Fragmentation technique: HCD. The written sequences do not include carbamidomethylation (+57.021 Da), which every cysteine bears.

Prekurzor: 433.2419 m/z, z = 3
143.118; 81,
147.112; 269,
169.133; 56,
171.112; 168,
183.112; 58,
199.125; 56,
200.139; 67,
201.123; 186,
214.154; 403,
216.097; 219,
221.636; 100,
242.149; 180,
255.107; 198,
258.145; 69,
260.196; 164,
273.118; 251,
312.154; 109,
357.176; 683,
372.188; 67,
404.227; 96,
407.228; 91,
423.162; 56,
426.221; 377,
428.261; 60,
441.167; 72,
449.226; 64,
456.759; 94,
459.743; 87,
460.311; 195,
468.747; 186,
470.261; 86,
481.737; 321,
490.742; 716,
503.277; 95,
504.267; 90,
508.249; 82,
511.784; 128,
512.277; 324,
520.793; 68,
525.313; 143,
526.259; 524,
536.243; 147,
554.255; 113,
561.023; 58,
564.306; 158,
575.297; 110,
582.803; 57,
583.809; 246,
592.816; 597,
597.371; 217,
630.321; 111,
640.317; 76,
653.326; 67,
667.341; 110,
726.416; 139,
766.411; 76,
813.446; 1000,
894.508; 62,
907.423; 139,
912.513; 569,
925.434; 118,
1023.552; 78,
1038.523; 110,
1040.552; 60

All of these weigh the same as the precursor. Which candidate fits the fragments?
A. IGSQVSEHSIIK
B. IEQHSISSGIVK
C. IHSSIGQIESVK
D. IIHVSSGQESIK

A
Matched fragment ions of the b and y series: 16 for A, 3 for B, 2 for C and 4 for D.

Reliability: 0.99
Assigned peaks:
mz,ion
143.118,a2
147.112,y1
171.112,b2
183.112,internal SI-H2O
201.123,internal SI
216.097,internal SQ
255.107,internal GSQ-H2O
258.145,b3
260.196,y2
273.118,internal GSQ
372.188,internal GSQV
407.228,y7(2+)
456.759,y8(2+)
460.311,y4
511.784,y9-H2O(2+)
512.277,y9-NH3(2+)
520.793,y9(2+)
564.306,y10(2+)
583.809,y11-H2O(2+)
592.816,y11(2+)
597.371,y5
726.416,y6
813.446,y7
894.508,y8-H2O
907.423,b9-H2O
912.513,y8
925.434,b9
1023.552,y9-NH3
1038.523,b10